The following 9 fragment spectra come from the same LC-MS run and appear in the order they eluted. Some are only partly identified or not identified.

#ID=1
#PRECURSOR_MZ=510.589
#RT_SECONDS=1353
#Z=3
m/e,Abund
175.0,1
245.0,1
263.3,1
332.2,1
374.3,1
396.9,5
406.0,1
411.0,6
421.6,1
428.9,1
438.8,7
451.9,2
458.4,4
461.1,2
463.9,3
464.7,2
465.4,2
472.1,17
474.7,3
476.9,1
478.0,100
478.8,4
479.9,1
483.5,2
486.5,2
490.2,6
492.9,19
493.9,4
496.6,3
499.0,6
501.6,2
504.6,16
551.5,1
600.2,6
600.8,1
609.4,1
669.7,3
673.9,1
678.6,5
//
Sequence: unknown

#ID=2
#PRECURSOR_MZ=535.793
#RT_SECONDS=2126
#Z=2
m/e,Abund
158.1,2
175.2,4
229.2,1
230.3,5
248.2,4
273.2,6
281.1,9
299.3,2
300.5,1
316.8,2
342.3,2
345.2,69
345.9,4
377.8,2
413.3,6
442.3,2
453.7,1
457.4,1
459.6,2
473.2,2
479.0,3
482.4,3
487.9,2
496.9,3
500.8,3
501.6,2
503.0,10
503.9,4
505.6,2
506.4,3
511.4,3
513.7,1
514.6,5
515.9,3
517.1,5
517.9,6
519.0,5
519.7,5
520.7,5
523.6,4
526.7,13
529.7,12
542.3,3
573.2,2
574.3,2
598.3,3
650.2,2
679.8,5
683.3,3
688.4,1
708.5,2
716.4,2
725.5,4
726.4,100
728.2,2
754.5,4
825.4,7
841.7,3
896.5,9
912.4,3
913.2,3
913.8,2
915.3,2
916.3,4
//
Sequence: (tmt)-DPSPGAAAR
Estimated confidence: probable, 85%
Mods: a TMT 6/10/11-plex tag on the N-terminus; Chemical formula: C42[13C]4H76N13[15N]O15; Bond coverage: 5 of 8; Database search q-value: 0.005
Peak identities:
175.2: y(1)
542.3: y(6)
726.4: y(8)
345.2: b(1)
754.5: b(6)
825.4: b(7)
896.5: b(8)
708.5: y(8)-H2O
511.4: b(3)-H2O
526.7: precursor-H2O++

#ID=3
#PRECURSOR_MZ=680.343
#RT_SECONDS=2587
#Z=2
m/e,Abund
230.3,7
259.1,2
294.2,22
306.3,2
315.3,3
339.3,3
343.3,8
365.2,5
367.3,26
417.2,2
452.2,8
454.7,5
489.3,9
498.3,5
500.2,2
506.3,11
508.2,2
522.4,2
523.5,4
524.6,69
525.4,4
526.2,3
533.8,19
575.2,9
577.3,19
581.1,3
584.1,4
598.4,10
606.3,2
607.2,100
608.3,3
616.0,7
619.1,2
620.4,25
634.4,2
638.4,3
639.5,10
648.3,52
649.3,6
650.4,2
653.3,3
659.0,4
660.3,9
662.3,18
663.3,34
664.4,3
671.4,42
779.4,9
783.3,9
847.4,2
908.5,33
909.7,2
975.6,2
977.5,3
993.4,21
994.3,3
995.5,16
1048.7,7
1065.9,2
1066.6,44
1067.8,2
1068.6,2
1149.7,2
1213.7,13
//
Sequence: unknown

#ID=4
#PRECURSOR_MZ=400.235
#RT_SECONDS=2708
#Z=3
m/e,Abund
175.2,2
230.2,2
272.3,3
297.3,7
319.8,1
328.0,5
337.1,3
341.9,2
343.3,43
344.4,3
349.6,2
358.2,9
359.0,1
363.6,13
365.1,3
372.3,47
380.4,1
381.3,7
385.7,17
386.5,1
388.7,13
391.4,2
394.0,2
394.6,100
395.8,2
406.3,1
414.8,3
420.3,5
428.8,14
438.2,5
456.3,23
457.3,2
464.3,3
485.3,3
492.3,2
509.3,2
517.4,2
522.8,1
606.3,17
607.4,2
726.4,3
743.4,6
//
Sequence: (tmt)-YVNHIAPR
Estimated confidence: probable, 90%
Mods: a TMT 6/10/11-plex tag on the N-terminus; Chemical formula: C52[13C]4H88N15[15N]O13; Bond coverage: 4 of 7; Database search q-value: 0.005
Peak identities:
175.2: y(1)
343.3: y(3)
456.3: y(4)
297.3: y(5)++
606.3: b(3)
743.4: b(4)
372.3: b(4)++
428.8: b(5)++
726.4: b(4)-NH3
363.6: b(4)-NH3++ or b(4)-H2O++
457.3: y(4) iso1
607.4: b(3) iso1

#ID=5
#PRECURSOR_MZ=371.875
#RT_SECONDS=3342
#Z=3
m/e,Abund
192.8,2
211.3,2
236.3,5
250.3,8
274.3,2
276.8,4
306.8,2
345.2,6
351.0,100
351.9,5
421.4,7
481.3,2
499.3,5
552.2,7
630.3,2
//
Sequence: no confident match

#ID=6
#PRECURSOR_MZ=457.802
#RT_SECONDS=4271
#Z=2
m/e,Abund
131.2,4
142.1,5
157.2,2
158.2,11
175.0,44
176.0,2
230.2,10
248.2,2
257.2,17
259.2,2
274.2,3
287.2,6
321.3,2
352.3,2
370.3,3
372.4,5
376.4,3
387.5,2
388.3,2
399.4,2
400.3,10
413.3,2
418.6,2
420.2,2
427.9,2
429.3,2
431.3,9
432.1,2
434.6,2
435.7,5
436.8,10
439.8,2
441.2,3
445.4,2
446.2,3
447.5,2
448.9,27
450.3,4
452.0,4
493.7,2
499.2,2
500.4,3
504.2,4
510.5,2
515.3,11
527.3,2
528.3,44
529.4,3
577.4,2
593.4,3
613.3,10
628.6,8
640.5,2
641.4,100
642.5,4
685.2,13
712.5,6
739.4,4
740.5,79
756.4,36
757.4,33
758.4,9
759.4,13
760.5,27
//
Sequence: (tmt)-GLGAIVR
Estimated confidence: favoured, 70%
Peak identities:
175.0: y(1)
274.2: y(2)
515.3: y(5)
287.2: b(1)
400.3: b(2)
528.3: b(4)
641.4: b(5)
740.5: b(6)
158.2: y(1)-NH3
257.2: y(2)-NH3
370.3: y(3)-NH3
441.2: y(4)-NH3
372.4: a(2)
500.4: a(4)
712.5: a(6)
448.9: precursor-H2O++
529.4: b(4) iso1
642.5: b(5) iso1

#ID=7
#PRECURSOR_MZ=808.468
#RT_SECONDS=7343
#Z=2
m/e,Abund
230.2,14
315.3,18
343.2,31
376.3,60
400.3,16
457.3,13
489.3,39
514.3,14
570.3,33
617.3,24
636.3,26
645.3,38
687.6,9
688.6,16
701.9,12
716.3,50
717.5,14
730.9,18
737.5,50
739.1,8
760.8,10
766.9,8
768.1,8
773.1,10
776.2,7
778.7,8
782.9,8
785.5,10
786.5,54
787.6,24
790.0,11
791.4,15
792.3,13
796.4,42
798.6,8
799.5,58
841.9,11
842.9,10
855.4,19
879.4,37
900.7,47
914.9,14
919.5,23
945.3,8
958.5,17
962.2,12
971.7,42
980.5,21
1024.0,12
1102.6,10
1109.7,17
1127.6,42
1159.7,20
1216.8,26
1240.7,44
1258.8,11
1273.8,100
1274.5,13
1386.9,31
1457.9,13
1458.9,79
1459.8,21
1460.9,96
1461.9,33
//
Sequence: unknown

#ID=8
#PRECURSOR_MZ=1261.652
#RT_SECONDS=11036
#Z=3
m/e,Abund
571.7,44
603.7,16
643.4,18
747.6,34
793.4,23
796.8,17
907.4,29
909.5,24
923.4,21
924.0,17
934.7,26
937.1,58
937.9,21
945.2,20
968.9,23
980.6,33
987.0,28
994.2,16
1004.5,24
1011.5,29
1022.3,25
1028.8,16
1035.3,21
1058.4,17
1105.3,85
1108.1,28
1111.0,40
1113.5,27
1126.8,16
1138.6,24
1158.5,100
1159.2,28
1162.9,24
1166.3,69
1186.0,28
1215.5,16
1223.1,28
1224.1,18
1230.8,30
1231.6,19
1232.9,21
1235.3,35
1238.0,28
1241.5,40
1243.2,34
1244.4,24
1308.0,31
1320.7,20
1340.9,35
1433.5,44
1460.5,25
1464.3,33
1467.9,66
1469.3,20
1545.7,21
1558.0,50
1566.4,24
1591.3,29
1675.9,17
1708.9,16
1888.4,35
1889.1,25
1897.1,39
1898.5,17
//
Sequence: none found

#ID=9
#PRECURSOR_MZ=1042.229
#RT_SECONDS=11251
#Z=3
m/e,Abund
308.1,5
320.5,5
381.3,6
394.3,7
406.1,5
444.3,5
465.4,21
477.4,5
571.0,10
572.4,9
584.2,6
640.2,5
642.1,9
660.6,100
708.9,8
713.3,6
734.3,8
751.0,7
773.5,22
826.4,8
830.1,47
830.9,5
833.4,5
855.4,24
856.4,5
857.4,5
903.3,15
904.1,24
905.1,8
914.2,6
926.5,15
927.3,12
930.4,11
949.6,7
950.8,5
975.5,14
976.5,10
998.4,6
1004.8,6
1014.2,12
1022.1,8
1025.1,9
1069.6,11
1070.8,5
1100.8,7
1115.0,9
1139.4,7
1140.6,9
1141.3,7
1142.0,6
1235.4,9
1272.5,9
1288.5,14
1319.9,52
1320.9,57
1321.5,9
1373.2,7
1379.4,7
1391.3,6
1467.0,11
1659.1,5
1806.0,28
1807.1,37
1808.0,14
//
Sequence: (tmt)-LEAVALGDAAFEELFPPGAAAPQWVGLR
Estimated confidence: probable, 90%
Mods: a TMT 6/10/11-plex tag on the N-terminus; Chemical formula: C143[13C]4H223N34[15N]O40; Bond coverage: 10 of 27; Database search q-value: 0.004
Peak identities:
855.4: y(7)
926.5: y(8)
1319.9: y(13)
660.6: y(13)++
713.3: b(5)
826.4: b(6)
1069.6: b(9)
1140.6: b(10)
571.0: b(10)++
708.9: b(12)++
773.5: b(13)++
830.1: b(14)++
1806.0: b(15)
903.3: b(15)++
1141.3: y(22)-H2O++
1467.0: y(14) or b(27)-H2O++
856.4: y(7) iso1
927.3: y(8) iso1
1807.1: b(15) iso1

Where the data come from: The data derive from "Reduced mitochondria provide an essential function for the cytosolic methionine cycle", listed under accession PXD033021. Taxon: Paratrimastix pyriformis. The study maps the subcellular proteome of the free-living anaerobic flagellate Paratrimastix pyriformis, which has reduced mitochondria, using LOPIT. Differential centrifugation fractions were TMT-labelled, pooled into one multiplex and split into high-pH reversed-phase fractions, to assign proteins to organelles including those of one-carbon folate metabolism. Experimental condition: material: cells; tmt channels: differential centrifugation subcellular fractions (LOPIT). Proteolytic enzyme: trypsin. Instrument used: Orbitrap Fusion. Fragmentation used: CID. MS2 resolution: low (0.5 m/z tolerance).